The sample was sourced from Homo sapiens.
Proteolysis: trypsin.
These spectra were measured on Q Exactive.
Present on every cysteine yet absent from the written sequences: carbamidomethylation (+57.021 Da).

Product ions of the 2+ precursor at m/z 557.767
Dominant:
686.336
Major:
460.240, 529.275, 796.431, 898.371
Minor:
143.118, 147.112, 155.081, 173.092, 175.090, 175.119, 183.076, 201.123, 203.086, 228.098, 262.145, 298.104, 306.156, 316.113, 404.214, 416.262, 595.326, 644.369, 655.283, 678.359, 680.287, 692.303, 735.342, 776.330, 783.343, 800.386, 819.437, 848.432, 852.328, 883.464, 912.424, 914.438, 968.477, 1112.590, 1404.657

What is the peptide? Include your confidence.
EADLPEPSEK (very high, 99%)

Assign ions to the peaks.
* 686.34 = y6
* 460.24 = y4
* 147.11 = y1
* 298.10 = b3-H2O
* 914.44 = y8
* 183.08 = b2-H2O
* 316.11 = b3
* 655.28 = b6
* 173.09 = a2

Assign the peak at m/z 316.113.
m/z 316.113 is labelled b3, which refers to the first 3 residues (EAD), charge 1+.

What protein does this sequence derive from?
Microtubule-associated protein tau (MAPT, P10636), residues 348 to 357.